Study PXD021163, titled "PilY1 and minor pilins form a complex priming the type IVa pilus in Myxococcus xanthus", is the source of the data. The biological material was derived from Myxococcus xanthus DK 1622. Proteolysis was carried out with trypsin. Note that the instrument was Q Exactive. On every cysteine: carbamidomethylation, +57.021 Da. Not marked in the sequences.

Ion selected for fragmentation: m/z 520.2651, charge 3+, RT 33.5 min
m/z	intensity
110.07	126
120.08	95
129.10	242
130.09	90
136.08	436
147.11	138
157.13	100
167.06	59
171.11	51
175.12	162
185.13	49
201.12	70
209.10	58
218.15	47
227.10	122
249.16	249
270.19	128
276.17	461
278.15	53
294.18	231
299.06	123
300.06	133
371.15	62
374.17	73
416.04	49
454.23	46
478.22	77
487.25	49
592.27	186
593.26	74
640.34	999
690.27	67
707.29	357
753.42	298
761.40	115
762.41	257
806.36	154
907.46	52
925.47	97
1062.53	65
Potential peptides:
- RIPGTDIVDNSDTR (prob. 99%)
Modified residues: none
Monoisotopic mass: 1557.7747 Da
Backbone bonds with an ion: 8 of 13
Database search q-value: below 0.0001
Neutral mass: 1557.773 Da
Order not shown by the fragments: R1-I2, P3-D6, S11-D12
Peak identities: {"175.12": "y1", "270.19": "b2", "276.17": "y2", "371.15": "int PGTD", "374.17": "y3-NH3", "478.22": "y4", "592.27": "y5", "640.34": "b6", "690.27": "y6-NH3", "707.29": "y6", "753.42": "b7", "806.36": "y7"}